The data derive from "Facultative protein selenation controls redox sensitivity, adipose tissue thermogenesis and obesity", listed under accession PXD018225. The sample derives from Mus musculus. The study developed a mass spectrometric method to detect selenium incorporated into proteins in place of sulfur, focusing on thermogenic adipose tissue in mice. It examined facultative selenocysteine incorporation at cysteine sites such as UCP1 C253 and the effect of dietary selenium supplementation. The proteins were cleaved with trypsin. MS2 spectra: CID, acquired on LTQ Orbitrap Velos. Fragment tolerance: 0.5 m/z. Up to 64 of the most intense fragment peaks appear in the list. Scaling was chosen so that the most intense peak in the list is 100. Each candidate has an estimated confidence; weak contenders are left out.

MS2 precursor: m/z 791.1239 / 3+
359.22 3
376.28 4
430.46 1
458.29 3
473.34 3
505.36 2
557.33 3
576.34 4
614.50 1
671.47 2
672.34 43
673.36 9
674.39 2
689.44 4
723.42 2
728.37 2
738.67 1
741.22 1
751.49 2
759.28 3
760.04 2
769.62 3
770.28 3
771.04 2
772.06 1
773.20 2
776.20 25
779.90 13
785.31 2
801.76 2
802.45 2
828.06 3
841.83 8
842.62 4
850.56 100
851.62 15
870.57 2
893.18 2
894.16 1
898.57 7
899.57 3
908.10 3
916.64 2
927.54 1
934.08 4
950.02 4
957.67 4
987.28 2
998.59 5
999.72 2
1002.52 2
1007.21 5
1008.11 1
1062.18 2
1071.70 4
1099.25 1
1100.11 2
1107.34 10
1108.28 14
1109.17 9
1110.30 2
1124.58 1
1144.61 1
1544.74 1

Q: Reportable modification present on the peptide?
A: Yes, the following: a TMT 6/10/11-plex tag on the N-terminus, a TMT 6/10/11-plex tag on K7, N-ethylmaleimide on C8 and a TMT 6/10/11-plex tag on K14.

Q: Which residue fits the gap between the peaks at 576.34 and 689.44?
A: The difference is 113.10, which corresponds to leucine or isoleucine (L/I), residue mass 113.08.

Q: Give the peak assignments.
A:
359.22,b1
376.28,y1
458.29,b2
557.33,b3
576.34,y3
671.47,y4-H2O
672.34,b4
673.36,b4 13C
689.44,y4
850.56,y10^2
908.10,y11^2
916.64,y6
934.08,b12^2
957.67,y12^2
1007.21,y13^2
1144.61,y7

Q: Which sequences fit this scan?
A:
* [TMT6plex]-EVVDPTK[TMT6plex]C[Nethylmaleimide]NLLAEK[TMT6plex] [0.99]